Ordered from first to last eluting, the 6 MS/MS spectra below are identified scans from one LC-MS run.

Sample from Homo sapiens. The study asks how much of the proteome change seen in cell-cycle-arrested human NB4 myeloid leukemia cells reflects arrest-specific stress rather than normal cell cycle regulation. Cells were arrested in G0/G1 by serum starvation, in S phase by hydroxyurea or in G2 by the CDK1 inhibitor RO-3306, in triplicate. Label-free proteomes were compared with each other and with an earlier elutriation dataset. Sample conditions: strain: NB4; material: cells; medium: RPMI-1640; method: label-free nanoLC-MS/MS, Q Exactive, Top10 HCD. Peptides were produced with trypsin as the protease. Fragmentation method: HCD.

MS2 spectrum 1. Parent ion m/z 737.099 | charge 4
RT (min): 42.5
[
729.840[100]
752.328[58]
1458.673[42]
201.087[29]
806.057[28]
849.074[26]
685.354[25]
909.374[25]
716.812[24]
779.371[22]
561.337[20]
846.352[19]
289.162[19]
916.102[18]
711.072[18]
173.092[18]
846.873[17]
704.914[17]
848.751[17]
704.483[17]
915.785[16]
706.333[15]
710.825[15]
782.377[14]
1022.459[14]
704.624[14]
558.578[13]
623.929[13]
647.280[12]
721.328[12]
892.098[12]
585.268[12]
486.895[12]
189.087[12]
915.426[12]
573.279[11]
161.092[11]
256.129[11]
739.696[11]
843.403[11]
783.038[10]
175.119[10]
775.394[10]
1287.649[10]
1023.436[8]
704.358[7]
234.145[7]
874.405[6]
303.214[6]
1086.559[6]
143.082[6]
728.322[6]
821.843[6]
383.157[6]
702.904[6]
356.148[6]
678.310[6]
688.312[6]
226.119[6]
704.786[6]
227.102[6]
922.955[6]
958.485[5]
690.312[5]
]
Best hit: EAAEQAERSQSSIVPEEEQAANKGEEK as its M+1 isotope
Certainty: 90%
Elemental formula: C119H194N36O51
Matched intensity: 36%
Protein match: SWI/SNF-related matrix-associated actin-dependent regulator of chromatin subfamily E member 1 (SMARCE1, Q969G3)
Peak labels:
| m/z | ion |
|---|---|
| 729.84 | y13^2 |
| 1458.67 | y13 |
| 201.09 | b2 |
| 806.06 | y22^3 |
| 779.37 | y14^2 |
| 173.09 | a2 |
| 848.75 | y23^3 |
| 782.38 | y21^3 |
| 721.33 | y13-NH3^2 |
| 585.27 | b11-H2O^2 |
| 486.90 | y13^3 |
| 915.43 | y25^3 |
| 775.39 | y7 |
| 704.36 | y6 |
| 383.16 | b4-H2O |
| 356.15 | int. PEE |
| 922.96 | y17^2 |

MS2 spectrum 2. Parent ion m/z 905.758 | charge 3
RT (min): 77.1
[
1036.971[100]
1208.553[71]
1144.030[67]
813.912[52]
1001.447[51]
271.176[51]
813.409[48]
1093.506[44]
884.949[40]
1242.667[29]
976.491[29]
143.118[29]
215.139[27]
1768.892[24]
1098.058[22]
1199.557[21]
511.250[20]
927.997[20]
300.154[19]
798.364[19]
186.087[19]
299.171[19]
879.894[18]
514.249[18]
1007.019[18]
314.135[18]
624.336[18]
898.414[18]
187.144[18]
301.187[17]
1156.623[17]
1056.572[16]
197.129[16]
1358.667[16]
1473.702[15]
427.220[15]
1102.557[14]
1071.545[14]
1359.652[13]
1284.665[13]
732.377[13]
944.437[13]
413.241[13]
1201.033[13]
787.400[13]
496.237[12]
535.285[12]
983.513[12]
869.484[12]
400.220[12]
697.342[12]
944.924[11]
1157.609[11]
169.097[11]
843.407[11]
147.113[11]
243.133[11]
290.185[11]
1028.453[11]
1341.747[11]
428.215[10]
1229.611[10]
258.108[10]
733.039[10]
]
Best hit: AGGIETIANEYSDRC[+57.0215]TPAC[+57.0215]ISFGPK as its M+1 isotope
Certainty: 90%
Elemental formula: C115H180N32O40S2
Matched intensity: 55%
Protein match: Heat shock 70 kDa protein 4 (HSPA4, P34932)
Peak labels:
| m/z | ion |
|---|---|
| 1036.97 | y18^2 |
| 1208.55 | y21^2 |
| 1144.03 | y20^2 |
| 1001.45 | y17^2 |
| 271.18 | a4 |
| 1093.51 | y19^2 |
| 976.49 | y9 |
| 215.14 | int. TI |
| 1199.56 | y21-H2O^2 |
| 511.25 | b6-H2O |
| 300.15 | int. GIE |
| 798.36 | y14^2 |
| 186.09 | b3 |
| 299.17 | b4 |
| 879.89 | y15^2 |
| 624.34 | b7-H2O |
| 187.14 | int. TI-CO |
| 301.19 | y3 |
| 197.13 | int. TI-H2O |
| 944.44 | y16^2 |
| 535.29 | y5 |
| 400.22 | a5 |
| 697.34 | y12^2 |
| 944.92 | b18-H2O^2 |
| 169.10 | int. PA |
| 147.11 | y1 |
| 243.13 | int. IE |
| 1028.45 | y18-NH3^2 |
| 428.22 | b5 |

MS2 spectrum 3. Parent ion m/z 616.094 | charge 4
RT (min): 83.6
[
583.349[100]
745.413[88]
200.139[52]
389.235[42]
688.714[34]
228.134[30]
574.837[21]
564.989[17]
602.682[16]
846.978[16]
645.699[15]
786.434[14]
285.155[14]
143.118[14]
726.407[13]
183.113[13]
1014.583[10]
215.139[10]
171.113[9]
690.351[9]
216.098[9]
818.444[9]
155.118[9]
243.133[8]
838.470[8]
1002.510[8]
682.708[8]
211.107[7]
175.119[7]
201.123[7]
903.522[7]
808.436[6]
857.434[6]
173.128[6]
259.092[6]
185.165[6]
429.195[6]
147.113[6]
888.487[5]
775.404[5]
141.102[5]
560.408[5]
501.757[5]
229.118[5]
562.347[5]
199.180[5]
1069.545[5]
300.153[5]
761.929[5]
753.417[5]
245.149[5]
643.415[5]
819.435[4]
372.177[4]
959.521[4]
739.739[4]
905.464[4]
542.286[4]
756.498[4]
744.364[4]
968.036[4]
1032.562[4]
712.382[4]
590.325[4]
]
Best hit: NLGLEELGIELDPRGRIPVNTR
Certainty: 90%
Elemental formula: C106H181N33O34
Matched intensity: 76%
Protein match: Dihydrolipoyl dehydrogenase, mitochondrial (DLD, P09622)
Peak labels:
| m/z | ion |
|---|---|
| 583.35 | y10^2 |
| 745.41 | y20^3 |
| 200.14 | a2 |
| 389.24 | y10^3 |
| 688.71 | y18^3 |
| 228.13 | b2 |
| 574.84 | y10-NH3^2 |
| 564.99 | y15^3 |
| 602.68 | y16^3 |
| 846.98 | y15^2 |
| 645.70 | y17^3 |
| 285.16 | b3 |
| 143.12 | int. LG-CO |
| 726.41 | y19^3 |
| 215.14 | int. LE-CO |
| 171.11 | int. LG |
| 216.10 | int. NT |
| 243.13 | int. LE |
| 838.47 | y15-NH3^2 |
| 211.11 | b2-NH3 |
| 175.12 | y1 |
| 201.12 | int. LD-CO |
| 903.52 | y16^2 |
| 259.09 | int. EE |
| 429.20 | int. GLEE |
| 229.12 | int. LD |
| 300.15 | int. GLE |
| 761.93 | y13^2 |
| 753.42 | y13-NH3^2 |
| 372.18 | int. LEE |
| 959.52 | y17-NH3^2 |
| 968.04 | y17^2 |
| 1032.56 | y18^2 |

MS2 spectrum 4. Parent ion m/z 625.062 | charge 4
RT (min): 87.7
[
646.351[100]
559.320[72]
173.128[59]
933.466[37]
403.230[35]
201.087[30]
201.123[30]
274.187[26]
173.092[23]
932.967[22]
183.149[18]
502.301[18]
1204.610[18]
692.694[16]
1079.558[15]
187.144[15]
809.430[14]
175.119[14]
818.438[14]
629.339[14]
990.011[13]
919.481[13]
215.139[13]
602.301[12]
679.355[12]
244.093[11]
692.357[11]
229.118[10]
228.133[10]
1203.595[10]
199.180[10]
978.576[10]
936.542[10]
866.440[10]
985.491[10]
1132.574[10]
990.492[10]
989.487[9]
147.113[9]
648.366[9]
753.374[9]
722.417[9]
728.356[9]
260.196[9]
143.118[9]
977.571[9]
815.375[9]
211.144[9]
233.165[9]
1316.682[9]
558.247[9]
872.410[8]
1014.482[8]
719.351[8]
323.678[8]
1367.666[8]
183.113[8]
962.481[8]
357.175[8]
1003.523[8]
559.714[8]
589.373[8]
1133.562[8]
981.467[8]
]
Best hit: AELNEFLTRELAEDGYSGVEVR
Certainty: 99%
Elemental formula: C108H169N29O39
Matched intensity: 48%
Protein match: Small ribosomal subunit protein uS3 (RPS3, P23396)
Peak labels:
| m/z | ion |
|---|---|
| 646.35 | y6 |
| 559.32 | y5 |
| 403.23 | y3 |
| 201.09 | b2 |
| 201.12 | int. VE-CO |
| 274.19 | y2 |
| 173.09 | a2 |
| 502.30 | y4 |
| 187.14 | int. LT-CO |
| 175.12 | y1 |
| 215.14 | int. LT |
| 602.30 | b10^2 |
| 244.09 | int. NE |
| 229.12 | int. VE |
| 228.13 | int. LN |
| 1203.60 | b10 |
| 866.44 | y8 |
| 1316.68 | b11 |
| 323.68 | y6^2 |
| 962.48 | y17-NH3^2 |
| 357.18 | int. ELN |
| 981.47 | y9 |

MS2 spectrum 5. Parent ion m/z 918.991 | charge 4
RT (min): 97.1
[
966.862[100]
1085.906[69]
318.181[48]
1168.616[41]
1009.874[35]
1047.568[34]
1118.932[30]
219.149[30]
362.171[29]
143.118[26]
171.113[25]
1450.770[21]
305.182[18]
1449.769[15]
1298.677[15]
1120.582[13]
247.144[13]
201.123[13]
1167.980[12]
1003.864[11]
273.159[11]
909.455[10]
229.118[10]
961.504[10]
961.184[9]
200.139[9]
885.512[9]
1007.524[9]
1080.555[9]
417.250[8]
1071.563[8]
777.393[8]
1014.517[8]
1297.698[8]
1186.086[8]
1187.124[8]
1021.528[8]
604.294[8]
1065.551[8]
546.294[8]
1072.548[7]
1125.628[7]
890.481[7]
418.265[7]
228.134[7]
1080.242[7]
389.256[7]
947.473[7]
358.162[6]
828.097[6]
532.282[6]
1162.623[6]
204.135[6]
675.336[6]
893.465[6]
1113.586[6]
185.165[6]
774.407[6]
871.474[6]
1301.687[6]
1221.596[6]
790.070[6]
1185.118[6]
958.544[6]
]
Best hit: AVFVDLEPTVIDEVRTGTYRQLFHPEQLITGK as its M+1 isotope
Certainty: 85%
Elemental formula: C167H263N43O50
Matched intensity: 61%
Peak labels:
| m/z | ion |
|---|---|
| 966.86 | y25^3 |
| 1085.91 | y28^3 |
| 318.18 | b3 |
| 1009.87 | y26^3 |
| 1047.57 | y27^3 |
| 1118.93 | y29^3 |
| 219.15 | int. VF-CO |
| 362.17 | int. FVD |
| 143.12 | a2 |
| 171.11 | b2 |
| 305.18 | y3 |
| 1449.77 | y25^2 |
| 247.14 | int. VF |
| 201.12 | y4-NH3^2 |
| 229.12 | int. DL |
| 885.51 | y8 |
| 417.25 | b4 |
| 1071.56 | b10 |
| 1187.12 | y20^2 |
| 418.27 | y4 |
| 389.26 | a4 |
| 358.16 | int. DLE |
| 532.28 | b5 |
| 204.14 | y2 |
| 774.41 | b7 |

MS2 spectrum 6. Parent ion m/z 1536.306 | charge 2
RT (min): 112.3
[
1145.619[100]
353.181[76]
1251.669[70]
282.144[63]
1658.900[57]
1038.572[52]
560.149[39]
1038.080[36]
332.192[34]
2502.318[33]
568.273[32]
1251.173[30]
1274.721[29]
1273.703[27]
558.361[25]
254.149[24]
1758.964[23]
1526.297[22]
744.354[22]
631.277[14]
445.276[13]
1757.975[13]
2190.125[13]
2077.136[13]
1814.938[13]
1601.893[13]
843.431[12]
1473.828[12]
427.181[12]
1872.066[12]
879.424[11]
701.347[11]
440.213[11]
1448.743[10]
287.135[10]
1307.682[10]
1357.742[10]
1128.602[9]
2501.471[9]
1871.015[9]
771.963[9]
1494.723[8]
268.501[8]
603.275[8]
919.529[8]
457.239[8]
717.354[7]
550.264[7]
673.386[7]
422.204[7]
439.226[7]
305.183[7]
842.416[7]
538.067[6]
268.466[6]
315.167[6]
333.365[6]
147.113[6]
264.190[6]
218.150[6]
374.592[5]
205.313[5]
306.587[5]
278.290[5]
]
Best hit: [+42.0106]-ELASQPDVDGFLVGGASLKPEFVDIINAK
Certainty: 99%
Elemental formula: C139H219N33O45
Matched intensity: 45%
Protein match: Triosephosphate isomerase (TPI1, P60174)
Peak labels:
| m/z | ion |
|---|---|
| 1145.62 | y10 |
| 1251.67 | y24^2 isotope |
| 1658.90 | y16 |
| 1038.08 | y20^2 |
| 332.19 | y3 |
| 1251.17 | y24^2 |
| 1273.70 | y11 |
| 558.36 | y5 |
| 1758.96 | y17 isotope |
| 445.28 | y4 |
| 1757.98 | y17 |
| 1601.89 | y15 |
| 1473.83 | y13 |
| 427.18 | int. PDVD |
| 701.35 | int. PEFVDI |
| 440.21 | int. QPDV |
| 287.14 | int. ASQ |
| 1128.60 | y10-NH3 |
| 919.53 | y8 |
| 673.39 | y6 |
| 315.17 | y3-NH3 |
| 147.11 | y1 |
| 218.15 | y2 |